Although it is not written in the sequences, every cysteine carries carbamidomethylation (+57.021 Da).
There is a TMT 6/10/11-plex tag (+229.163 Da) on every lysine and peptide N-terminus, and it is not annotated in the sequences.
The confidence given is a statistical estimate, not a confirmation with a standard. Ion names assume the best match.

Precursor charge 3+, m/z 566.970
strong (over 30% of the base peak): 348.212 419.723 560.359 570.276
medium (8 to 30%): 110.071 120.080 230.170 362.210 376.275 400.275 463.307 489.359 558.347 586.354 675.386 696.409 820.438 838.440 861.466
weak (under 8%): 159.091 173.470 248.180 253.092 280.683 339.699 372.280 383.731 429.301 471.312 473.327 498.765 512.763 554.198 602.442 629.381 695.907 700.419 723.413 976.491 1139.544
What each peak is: 376.28 = y(1); 463.31 = y(2); 560.36 = y(3); 280.68 = y(3)++; 675.39 = y(4); 861.47 = y(5); 976.49 = y(6); 400.28 = b(2); 586.35 = b(3); 723.41 = b(4); 362.21 = b(4)++; 838.44 = b(5); 419.72 = b(5)++; 512.76 = b(6)++; 1139.54 = b(7); 570.28 = b(7)++; 372.28 = a(2); 253.09 = HD internal; 554.20 = HDWD internal; 110.07 = imm(H); 159.09 = imm(W); 230.17 = intact tag
Possible sequences:
- GLWHDWDPSK, 0.99
Matched intensity: 73%
Cleavages seen: 8 of 9
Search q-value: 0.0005
From protein: Probable endonuclease LCL3 (CTHT_0013430, G0S1F7)
Taxon: Chaetomium thermophilum

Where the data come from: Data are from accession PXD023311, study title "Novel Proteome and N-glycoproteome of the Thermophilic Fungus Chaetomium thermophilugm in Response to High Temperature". The sample derives from Thermochaetoides thermophila. Experimental condition: strain: CGMCC 3.17990; material: mycelium; medium: CCM medium; time: 3 days growth; temperature: 30, 50 and 55 °C mixed in one TMT set; fraction: 5. The peptides result from digestion with trypsin. The instrument was Q Exactive Plus, and the fragmentation method was HCD.